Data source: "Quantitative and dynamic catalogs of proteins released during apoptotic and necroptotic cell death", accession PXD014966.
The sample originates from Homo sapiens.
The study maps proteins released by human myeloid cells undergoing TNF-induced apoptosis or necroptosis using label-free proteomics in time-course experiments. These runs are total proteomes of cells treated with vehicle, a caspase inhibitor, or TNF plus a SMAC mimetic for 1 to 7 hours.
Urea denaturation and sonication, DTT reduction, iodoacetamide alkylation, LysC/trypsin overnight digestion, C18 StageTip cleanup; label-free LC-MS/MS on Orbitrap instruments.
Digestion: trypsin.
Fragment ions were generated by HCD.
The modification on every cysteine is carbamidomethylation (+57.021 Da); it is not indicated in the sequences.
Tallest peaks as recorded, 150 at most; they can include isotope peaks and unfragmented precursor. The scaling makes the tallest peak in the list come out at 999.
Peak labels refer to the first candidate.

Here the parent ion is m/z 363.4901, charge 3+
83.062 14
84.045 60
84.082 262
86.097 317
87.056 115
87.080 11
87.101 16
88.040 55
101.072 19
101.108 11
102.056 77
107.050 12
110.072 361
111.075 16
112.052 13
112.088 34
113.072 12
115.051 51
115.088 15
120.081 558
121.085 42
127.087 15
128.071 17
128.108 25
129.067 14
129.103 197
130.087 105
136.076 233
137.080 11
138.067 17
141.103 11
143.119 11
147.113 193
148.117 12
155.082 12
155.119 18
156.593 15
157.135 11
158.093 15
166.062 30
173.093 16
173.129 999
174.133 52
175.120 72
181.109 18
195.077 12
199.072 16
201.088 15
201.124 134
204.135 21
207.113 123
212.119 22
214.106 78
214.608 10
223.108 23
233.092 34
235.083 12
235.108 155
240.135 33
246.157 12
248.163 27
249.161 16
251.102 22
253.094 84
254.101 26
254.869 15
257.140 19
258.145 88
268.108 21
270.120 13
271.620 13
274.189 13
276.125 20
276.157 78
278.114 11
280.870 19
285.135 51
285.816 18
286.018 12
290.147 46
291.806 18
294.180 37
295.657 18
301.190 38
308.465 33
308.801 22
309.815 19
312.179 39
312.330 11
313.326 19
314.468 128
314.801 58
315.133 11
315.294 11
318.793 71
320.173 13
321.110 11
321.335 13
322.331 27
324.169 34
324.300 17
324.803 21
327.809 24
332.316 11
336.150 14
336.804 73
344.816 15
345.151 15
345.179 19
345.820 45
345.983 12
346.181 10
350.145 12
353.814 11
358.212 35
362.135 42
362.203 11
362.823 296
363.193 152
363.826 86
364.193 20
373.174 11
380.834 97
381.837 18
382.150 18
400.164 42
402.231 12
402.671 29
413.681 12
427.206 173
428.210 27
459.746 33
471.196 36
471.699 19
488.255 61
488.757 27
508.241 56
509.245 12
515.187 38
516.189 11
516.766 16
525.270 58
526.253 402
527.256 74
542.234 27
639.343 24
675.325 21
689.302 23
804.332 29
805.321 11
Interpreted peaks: 290.147 (y2 +RD), 427.206 (y3 +H), 214.106 (y3++), 542.234 (y4 +D), 271.620 (y4++), 689.302 (y5 +F), 345.151 (y5++), 804.332 (y6 +D), 402.671 (y6++), 471.196 (y7++ +H), 314.468 (y7+++), 285.135 (b2 +FH), 400.164 (b3 +D), 336.150 (y5-H2O++), 382.150 (b3-H2O), 257.140 (a2), 515.187 (internal-HDFD), 88.040 (Imm-D), 110.072 (Imm-H), 112.088 (Imm-R-NH3), 120.081 (Imm-F), 111.075 (Imm-H M+1), 121.085 (Imm-F M+1), 214.608 (y3++ M+1), 314.801 (y7+++ M+1), 315.133 (y7+++ M+2), 428.210 (y3 M+1), 471.699 (y7++ M+1), 516.189 (internal-HDFD M+1)
Best hit: FHDFDHRD
Match confidence: 0.85
Competing matches: none of these, probability 0.15
Chemical formula: C48H61N15O15 | Share of listed intensity explained: 23% | Observed mass: 1087.448 Da | Peptide ends: one end was not made by the enzyme | Residues the ladder does not order: R7-D8